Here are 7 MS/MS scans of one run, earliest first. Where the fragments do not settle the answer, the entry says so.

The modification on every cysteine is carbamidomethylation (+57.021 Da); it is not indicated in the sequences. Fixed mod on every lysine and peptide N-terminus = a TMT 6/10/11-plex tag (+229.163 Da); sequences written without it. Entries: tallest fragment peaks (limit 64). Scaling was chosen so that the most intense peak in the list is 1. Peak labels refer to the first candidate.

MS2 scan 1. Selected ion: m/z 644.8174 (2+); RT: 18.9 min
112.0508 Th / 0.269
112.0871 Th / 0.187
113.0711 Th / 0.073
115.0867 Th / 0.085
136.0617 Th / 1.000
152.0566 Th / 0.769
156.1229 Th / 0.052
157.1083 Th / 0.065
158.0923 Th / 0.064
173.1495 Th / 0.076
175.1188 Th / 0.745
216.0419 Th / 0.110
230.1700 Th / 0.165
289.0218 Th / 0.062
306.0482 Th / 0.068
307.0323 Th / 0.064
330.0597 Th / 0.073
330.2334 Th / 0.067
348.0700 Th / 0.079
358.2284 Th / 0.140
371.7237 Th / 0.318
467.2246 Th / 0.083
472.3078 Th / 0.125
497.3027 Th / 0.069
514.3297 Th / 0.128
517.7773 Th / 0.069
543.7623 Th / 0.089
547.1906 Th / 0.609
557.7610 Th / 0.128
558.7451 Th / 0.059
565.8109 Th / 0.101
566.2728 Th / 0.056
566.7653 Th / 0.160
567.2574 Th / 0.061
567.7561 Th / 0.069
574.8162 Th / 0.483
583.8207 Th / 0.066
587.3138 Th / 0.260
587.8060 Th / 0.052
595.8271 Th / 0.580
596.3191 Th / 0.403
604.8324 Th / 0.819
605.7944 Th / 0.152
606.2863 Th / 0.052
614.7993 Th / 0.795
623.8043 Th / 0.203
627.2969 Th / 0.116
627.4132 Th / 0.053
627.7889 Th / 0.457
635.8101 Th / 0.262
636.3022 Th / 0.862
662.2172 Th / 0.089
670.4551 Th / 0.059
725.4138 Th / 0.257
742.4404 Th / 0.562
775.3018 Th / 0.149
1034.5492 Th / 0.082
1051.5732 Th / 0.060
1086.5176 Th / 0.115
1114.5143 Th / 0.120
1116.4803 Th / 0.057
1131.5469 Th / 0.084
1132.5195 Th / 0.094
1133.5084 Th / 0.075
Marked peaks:
112.0871	Imm-R-NH3
157.1083	y1-H2O
158.0923	y1-NH3
175.1188	y1
216.0419	Imm-Y(ph)
230.1700	cleaved tag
330.2334	a1
358.2284	b1
371.7237	b4^2
497.3027	b2-NH3
514.3297	b2
547.1906	y3
557.7610	b6^2
595.8271	prec-H3PO4^2
627.4132	b3
635.8101	prec-H2O^2
636.3022	prec-NH3^2
662.2172	y4
725.4138	b4-NH3
742.4404	b4
775.3018	y5
1086.5176	a6
1114.5143	b6
Best match: QRLDY(ph)ER 99%
Intensity explained: 42%

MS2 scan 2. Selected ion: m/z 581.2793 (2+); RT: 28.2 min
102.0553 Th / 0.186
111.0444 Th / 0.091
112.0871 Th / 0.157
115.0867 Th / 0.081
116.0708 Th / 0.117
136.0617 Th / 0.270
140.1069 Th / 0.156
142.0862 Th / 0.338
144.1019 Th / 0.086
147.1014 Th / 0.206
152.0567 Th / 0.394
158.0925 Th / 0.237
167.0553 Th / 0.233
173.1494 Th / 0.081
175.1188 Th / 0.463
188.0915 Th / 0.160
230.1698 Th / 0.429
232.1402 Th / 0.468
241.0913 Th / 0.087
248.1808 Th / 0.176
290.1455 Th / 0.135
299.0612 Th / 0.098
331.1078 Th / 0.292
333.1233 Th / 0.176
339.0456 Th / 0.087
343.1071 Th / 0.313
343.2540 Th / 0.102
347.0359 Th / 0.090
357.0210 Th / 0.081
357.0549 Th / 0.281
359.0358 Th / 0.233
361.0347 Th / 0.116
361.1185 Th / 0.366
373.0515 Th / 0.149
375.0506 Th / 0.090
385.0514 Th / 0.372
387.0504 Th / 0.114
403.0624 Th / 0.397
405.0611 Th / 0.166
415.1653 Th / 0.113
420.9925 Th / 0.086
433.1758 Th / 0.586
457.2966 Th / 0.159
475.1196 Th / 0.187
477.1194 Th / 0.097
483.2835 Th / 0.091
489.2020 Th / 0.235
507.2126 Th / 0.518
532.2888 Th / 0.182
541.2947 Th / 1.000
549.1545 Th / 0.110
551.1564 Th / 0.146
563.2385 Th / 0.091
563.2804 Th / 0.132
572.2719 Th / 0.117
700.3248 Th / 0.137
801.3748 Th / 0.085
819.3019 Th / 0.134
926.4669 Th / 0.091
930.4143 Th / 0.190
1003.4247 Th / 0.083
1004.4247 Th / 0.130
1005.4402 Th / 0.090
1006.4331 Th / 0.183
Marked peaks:
102.0553	Imm-E
112.0871	Imm-R-NH3
158.0925	y1-NH3
175.1188	y1
230.1698	cleaved tag
232.1402	y2
343.2540	b1
457.2966	b2
532.2888	prec-H3PO4^2
572.2719	prec-H2O^2
700.3248	b3
801.3748	b4
819.3019	y6
930.4143	b5
Best match: INY(ph)TEGR 99%
Intensity explained: 23%
Protein match: Glucose-6-phosphate isomerase (GPI, P06744)
Residues: 90-96

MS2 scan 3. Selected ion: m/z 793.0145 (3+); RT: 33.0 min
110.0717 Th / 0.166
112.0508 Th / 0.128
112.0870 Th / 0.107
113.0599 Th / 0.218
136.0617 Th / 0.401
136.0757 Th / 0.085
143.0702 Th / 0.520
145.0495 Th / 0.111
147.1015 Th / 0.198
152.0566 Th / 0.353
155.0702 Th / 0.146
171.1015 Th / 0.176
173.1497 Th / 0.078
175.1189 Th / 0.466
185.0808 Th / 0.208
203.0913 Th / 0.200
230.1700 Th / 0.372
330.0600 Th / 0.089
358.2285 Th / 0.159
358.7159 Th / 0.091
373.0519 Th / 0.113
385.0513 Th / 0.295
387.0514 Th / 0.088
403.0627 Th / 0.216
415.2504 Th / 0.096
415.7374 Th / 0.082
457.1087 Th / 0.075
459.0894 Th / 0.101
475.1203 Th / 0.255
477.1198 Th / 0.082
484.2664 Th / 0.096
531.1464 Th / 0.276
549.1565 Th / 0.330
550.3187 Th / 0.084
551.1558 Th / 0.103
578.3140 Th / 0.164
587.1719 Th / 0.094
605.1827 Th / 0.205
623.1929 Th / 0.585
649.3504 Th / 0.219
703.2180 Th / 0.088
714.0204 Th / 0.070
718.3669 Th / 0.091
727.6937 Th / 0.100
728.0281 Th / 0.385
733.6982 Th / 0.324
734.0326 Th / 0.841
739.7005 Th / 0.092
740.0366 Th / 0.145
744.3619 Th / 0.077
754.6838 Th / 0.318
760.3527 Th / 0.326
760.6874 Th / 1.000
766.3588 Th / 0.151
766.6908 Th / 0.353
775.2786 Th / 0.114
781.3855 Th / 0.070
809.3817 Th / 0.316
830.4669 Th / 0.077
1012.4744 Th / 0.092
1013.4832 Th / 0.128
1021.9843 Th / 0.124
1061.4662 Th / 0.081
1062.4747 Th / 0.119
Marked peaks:
110.0717	Imm-H
112.0870	Imm-R-NH3
136.0757	Imm-Y
175.1189	y1
230.1700	cleaved tag
358.2285	b1
358.7159	y4-H3PO4^2
415.2504	b2
415.7374	y5-H3PO4^2
484.2664	y6-H3PO4^2
550.3187	a3
578.3140	b3
649.3504	b4
760.3527	prec-H3PO4^3
781.3855	a5
809.3817	b5
830.4669	y5-H3PO4
Best match: QGYACPY(ph)YHNS(ph)KDR 70%; alternatively QGYACPYY(ph)HNS(ph)KDR 30%
Protein match: RING finger protein unkempt homolog (UNK, Q9C0B0)
Residues: 230-243

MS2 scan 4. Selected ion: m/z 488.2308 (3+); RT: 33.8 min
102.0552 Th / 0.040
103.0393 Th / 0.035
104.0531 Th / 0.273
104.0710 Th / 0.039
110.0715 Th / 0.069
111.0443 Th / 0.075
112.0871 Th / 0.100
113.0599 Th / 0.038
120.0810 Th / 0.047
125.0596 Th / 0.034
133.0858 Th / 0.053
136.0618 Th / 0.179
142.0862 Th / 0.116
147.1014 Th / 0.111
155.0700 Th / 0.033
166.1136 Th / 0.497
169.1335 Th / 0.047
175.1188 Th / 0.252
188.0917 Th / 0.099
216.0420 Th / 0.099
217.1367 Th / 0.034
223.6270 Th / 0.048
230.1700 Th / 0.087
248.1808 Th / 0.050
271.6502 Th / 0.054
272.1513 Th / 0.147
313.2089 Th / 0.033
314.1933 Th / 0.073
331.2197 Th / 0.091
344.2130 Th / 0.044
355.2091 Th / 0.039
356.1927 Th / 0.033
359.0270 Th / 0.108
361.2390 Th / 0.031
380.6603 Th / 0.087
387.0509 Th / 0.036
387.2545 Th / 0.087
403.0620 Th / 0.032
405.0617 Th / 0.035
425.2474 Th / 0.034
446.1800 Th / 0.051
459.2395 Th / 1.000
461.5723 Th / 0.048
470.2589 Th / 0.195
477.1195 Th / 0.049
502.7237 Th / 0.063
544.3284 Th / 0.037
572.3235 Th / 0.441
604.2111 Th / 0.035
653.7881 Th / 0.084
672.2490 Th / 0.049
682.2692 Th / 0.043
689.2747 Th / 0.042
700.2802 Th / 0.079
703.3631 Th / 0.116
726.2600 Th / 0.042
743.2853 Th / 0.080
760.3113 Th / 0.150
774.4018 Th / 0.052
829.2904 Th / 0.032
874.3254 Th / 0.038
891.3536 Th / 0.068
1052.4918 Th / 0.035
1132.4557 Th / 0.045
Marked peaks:
104.0531	Imm-M
112.0871	Imm-R-NH3
166.1136	y2^2
175.1188	y1
216.0420	Imm-Y(ph)
223.6270	y3^2
230.1700	cleaved tag
313.2089	y2-H2O
314.1933	y2-NH3
331.2197	y2
344.2130	b2
380.6603	y5^2
446.1800	y6^2
459.2395	b3
502.7237	y7^2
544.3284	a4
572.3235	b4
672.2490	y4-NH3
689.2747	y4
703.3631	b5
743.2853	y5-NH3
760.3113	y5
774.4018	b6
874.3254	y6-NH3
891.3536	y6
1132.4557	b8
Best match: GGDLMAY(ph)DRR 99%
Intensity explained: 62%
Protein match: Heterogeneous nuclear ribonucleoprotein K (HNRNPK, P61978)
Residues: 317-326

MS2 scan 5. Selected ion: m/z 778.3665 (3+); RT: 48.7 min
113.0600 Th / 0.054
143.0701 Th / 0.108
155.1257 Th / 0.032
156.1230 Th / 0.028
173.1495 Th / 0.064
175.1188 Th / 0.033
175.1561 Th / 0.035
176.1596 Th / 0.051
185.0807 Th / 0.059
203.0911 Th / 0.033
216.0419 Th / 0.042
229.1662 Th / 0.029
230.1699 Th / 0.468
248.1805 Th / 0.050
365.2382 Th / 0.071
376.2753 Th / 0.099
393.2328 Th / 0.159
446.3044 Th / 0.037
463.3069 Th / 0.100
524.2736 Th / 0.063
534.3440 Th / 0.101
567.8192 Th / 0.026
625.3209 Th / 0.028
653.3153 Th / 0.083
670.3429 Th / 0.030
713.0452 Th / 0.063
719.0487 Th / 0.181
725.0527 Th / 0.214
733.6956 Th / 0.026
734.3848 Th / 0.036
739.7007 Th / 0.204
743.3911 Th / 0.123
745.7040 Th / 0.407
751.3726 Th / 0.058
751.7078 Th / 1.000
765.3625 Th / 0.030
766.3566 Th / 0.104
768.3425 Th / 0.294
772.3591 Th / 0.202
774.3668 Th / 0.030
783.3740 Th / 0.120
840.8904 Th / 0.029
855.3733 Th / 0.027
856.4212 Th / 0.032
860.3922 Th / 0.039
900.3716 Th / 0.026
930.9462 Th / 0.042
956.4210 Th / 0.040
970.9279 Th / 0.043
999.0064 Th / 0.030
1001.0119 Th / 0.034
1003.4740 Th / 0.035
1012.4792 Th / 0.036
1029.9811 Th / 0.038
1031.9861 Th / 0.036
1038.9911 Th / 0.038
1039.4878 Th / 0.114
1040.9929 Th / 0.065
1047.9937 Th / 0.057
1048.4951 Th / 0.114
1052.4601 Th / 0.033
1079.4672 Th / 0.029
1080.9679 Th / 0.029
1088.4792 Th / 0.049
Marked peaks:
216.0419	Imm-Y(ph)
230.1699	cleaved tag
365.2382	a1
376.2753	y1
393.2328	b1
446.3044	y4^2
463.3069	y2
524.2736	b2
534.3440	y3
567.8192	y5^2
625.3209	a3
653.3153	b3
745.7040	prec-H3PO4^3
768.3425	b4
772.3591	prec-H2O^3
774.3668	y8-H2O^2
783.3740	y8^2
840.8904	y9^2
855.3733	b5
900.3716	b9^2
956.4210	b6
970.9279	y11^2
Best match: YMEDSTY(ph)Y(ph)KASK 85%; alternatively YMEDST(ph)YY(ph)KASK 10%
Intensity explained: 42%
Protein match: Focal adhesion kinase 1 (PTK2, Q05397)
Residues: 570-581

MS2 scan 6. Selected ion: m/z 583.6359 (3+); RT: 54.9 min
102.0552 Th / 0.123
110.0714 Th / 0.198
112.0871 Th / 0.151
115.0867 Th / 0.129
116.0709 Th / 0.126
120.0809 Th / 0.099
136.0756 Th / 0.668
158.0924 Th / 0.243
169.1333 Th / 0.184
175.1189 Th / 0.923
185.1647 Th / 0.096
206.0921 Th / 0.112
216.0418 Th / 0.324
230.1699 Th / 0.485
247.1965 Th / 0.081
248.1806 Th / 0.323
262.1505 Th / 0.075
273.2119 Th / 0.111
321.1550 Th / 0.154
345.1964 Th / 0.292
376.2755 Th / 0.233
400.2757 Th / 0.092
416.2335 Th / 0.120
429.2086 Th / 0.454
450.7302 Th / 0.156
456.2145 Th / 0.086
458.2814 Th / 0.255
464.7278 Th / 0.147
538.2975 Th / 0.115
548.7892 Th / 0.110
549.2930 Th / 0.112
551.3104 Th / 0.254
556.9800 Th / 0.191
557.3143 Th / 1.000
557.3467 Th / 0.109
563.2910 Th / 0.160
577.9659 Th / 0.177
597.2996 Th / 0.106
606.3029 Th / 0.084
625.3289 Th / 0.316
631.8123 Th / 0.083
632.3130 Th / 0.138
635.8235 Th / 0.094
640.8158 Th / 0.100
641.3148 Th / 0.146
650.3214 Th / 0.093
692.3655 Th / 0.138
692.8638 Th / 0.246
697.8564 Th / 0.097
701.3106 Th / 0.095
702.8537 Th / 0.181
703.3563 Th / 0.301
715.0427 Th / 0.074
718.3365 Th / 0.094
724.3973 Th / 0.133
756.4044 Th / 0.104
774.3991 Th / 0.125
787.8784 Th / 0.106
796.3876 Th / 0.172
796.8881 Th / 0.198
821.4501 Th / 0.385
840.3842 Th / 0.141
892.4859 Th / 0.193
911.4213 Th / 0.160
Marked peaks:
112.0871	Imm-R-NH3
136.0756	Imm-Y
158.0924	y1-NH3
175.1189	y1
216.0418	Imm-Y(ph)
230.1699	cleaved tag
321.1550	y2-NH3
345.1964	b1
429.2086	b4^2
456.2145	b5-NH3^2
458.2814	b2
464.7278	b5^2
538.2975	y4
597.2996	b8-H2O^2
606.3029	b8^2
625.3289	y5
640.8158	b9-H2O^2
641.3148	b9-H2O^2 iso1
701.3106	b3
702.8537	y11^2
703.3563	y11^2 iso1
724.3973	y6
821.4501	y7
840.3842	b4-NH3
892.4859	y8
911.4213	b5-NH3
Best match: DLY(ph)RAPVSSLYR 99%
Intensity explained: 52%
Protein match: Protocadherin gamma-C3 (PCDHGC3, Q9UN70)
Residues: 725-736

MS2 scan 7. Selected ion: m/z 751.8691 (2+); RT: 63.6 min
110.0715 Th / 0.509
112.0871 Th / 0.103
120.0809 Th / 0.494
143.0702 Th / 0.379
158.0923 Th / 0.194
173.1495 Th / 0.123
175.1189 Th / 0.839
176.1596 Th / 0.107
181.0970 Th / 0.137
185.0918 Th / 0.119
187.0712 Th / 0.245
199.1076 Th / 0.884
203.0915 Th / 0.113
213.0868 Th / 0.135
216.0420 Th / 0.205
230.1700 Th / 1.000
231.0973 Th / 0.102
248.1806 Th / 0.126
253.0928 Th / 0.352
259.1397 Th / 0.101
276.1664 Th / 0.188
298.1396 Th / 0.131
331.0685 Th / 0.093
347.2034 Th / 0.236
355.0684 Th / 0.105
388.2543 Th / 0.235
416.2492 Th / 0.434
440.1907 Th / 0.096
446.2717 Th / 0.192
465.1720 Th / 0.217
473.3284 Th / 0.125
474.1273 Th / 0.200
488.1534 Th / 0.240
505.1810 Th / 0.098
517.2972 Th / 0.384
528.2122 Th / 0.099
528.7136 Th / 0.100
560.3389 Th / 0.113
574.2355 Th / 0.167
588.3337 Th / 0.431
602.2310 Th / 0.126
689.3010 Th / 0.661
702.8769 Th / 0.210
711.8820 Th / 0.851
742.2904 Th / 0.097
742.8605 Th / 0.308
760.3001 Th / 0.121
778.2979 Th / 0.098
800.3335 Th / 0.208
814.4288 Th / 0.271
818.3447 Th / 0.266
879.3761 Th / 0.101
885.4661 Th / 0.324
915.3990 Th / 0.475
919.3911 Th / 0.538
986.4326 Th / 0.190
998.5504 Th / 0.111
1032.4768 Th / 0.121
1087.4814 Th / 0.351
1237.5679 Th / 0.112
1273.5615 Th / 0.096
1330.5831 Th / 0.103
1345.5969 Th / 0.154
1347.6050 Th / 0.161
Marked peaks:
112.0871	Imm-R-NH3
158.0923	y1-NH3
175.1189	y1
216.0420	Imm-Y(ph)
230.1700	cleaved tag
298.1396	int APE
388.2543	a1
416.2492	b1
488.1534	y3-NH3
505.1810	y3
517.2972	b2
560.3389	a3
588.3337	b3
689.3010	y5
702.8769	prec-H3PO4^2
742.8605	prec-H2O^2
800.3335	y6-H2O
814.4288	b5
818.3447	y6
885.4661	b6
915.3990	y7
986.4326	y8
998.5504	b7
1087.4814	y9
Best match: WTAPEAISY(ph)R 99%
Intensity explained: 48%
Protein match: Ephrin type-A receptor 2 (EPHA2, P29317)
Residues: 783-792

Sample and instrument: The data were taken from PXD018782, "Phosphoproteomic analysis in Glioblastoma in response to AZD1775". Species: Homo sapiens. The sample: strain: patient-derived xenograft line GBM84; material: glioblastoma xenograft tumour tissue; health: glioblastoma; method: TMT10plex labelling. Peptides were produced with trypsin as the protease. Acquired with HCD fragmentation.